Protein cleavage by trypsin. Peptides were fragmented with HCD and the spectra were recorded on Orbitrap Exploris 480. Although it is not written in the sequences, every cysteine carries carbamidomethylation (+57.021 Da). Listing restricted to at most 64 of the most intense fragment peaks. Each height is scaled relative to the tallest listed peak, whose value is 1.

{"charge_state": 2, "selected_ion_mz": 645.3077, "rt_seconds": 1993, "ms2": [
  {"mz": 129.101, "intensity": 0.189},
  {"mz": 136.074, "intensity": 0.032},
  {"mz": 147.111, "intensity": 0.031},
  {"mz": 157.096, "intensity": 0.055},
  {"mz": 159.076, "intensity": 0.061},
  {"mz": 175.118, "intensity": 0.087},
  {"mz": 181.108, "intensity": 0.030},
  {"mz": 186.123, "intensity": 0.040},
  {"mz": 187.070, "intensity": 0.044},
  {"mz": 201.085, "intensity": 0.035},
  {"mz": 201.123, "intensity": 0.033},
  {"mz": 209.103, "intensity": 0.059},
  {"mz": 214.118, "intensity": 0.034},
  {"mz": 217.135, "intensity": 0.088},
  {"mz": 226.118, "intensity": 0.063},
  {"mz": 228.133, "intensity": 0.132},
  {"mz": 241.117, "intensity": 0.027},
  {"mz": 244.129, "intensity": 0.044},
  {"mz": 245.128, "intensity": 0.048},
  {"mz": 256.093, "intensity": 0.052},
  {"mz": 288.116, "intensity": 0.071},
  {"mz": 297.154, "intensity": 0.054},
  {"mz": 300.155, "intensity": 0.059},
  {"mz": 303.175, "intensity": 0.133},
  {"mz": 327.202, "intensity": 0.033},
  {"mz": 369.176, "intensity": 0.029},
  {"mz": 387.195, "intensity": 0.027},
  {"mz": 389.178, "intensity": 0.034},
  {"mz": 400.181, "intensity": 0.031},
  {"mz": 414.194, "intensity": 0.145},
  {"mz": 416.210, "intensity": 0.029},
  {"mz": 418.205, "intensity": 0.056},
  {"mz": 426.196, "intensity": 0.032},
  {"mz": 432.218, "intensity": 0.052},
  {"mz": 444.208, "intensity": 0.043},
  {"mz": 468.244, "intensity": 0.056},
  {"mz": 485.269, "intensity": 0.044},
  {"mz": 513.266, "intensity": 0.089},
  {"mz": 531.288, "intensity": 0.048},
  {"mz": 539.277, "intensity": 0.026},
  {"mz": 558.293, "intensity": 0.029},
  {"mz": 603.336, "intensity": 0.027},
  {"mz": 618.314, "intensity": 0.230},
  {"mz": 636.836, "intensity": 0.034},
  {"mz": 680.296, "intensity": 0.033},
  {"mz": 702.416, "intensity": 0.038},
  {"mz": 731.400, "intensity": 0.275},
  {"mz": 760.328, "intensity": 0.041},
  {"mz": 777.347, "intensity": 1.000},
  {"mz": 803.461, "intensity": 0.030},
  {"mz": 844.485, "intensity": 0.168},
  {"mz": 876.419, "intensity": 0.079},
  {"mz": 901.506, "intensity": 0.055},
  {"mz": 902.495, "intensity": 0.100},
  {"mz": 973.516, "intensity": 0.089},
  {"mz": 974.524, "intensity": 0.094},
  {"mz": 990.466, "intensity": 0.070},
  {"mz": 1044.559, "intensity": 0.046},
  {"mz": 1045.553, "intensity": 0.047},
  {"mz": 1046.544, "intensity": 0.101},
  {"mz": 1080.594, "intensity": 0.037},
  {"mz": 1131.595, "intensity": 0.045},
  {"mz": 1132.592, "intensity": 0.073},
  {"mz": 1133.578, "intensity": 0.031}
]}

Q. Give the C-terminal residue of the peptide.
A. That is arginine (R).

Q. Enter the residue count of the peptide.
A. The peptide has 12 residues.

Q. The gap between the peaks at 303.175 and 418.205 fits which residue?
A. A residue mass of 115.027, that of aspartate (D), matches the observed gap of 115.030.

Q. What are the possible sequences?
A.
1. ADLNVPFDDAGR | 99%

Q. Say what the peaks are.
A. [(159.076, "a2"), (175.118, "y1"), (187.070, "b2"), (300.155, "b3"), (303.175, "y3"), (327.202, "int LNV"), (389.178, "y7^2"), (414.194, "b4"), (418.205, "y4"), (485.269, "a5"), (513.266, "b5"), (680.296, "y6"), (760.328, "y7-NH3"), (777.347, "y7"), (876.419, "y8"), (990.466, "y9")]

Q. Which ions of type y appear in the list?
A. y1, y3, y4, y6, y7, y8 and y9.